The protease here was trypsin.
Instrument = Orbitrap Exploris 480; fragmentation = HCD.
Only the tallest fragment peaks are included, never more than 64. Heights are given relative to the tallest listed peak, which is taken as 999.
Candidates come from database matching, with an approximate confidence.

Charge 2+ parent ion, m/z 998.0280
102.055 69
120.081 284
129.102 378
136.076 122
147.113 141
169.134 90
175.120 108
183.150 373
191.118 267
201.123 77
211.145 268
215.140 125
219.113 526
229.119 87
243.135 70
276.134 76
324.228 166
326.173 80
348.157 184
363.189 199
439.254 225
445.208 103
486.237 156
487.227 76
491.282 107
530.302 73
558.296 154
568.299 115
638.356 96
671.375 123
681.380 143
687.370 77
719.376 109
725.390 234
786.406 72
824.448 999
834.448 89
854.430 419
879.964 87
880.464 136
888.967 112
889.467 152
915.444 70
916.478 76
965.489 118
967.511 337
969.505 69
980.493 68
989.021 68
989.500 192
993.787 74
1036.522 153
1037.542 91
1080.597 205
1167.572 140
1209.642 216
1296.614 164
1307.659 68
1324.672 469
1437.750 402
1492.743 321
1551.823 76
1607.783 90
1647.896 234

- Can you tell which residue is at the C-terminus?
  Lysine, written K.

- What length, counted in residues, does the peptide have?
  It has 17 residues.

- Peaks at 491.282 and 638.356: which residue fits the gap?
  The gap equals 147.074 and corresponds to phenylalanine (F), which has a residue mass of 147.068.

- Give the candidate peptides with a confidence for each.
  - FAEPILDELIESFKSEK (prob. 99%)

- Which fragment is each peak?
  824.45 y14^2, 219.11 b2, 1324.67 y11, 854.43 y7, 1437.75 y12, 129.10 y1-H2O, 183.15 internal PI-CO, 967.51 y8, 120.08 imm(F), 211.15 internal PI, 191.12 a2, 725.39 y6, 1647.90 y14, 439.25 internal PILD, 1209.64 y10, 1080.60 y9, 363.19 y3, 989.50 parent-NH3^2, 348.16 b3, 324.23 internal PIL, 558.30 b5, 889.47 y15^2 iso1, 681.38 internal PILDEL, 147.11 y1, 880.46 y15-NH3^2, 215.14 internal EL-CO, 671.38 b6, 568.30 internal PILDE, 888.97 y15^2, 719.38 y12^2, 491.28 y4, 445.21 b4, 638.36 y5, 879.96 y15-H2O^2, 229.12 internal LD, 201.12 internal LD-CO, 530.30 a5, 786.41 b7, 915.44 b8, 243.14 internal EL, 102.06 imm(E), 989.02 parent-H2O^2, 1307.66 y11-NH3
Likely co-fragmented peptide: QFLDPVEMAMFNADVIR, charge 2, m/z 998.48; its peaks: 175.12 y1, 276.13 b2, 834.45 y7, 965.49 y8, 1036.52 y9, 1167.57 y10, 1296.61 y11